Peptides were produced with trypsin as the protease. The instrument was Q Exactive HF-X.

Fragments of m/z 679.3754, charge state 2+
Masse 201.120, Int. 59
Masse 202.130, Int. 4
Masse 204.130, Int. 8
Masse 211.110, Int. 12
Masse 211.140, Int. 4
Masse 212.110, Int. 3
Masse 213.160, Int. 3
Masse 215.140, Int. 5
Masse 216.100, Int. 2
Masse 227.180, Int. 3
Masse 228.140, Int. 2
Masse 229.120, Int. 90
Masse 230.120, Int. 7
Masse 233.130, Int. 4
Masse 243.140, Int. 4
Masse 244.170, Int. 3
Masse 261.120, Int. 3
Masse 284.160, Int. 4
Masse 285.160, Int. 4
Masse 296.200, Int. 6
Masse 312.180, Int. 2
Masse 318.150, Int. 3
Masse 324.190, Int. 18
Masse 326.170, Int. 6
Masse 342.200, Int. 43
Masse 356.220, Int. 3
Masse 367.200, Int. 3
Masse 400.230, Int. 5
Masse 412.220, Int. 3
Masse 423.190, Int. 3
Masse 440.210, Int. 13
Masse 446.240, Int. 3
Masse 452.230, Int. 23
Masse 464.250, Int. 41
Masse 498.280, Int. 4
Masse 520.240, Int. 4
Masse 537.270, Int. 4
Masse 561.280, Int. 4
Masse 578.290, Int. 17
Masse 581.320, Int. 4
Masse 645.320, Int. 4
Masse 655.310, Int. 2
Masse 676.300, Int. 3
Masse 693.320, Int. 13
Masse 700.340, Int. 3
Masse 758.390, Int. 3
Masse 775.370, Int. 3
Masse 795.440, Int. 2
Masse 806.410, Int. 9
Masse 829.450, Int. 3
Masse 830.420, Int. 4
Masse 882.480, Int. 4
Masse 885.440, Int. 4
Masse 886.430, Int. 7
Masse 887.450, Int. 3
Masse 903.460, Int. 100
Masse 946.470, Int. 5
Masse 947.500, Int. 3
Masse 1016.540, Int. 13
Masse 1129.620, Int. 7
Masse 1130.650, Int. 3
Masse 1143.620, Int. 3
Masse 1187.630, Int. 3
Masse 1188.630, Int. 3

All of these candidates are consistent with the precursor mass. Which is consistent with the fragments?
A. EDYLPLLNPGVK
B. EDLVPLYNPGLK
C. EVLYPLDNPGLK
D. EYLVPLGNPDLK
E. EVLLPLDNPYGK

E. Tally of matched b and y ions: 0 for A, 1 for B, 5 for C, 0 for D and 11 for E.

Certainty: 0.99
Annotated peaks: a2 = 201.120, b2-H2O = 211.110, internal VL = 213.160, b2 = 229.120, b3-H2O = 324.190, internal PLD = 326.170, b3 = 342.200, y3 = 367.200, y4-H2O = 446.240, y8++ = 452.230, y4 = 464.250, internal PLDNP = 537.270, y5 = 578.290, y6-NH3 = 676.300, y6 = 693.320, y7 = 806.410, y8-H2O = 885.440, y8-NH3 = 886.430, y8 = 903.460, y9 = 1016.540, y10 = 1129.620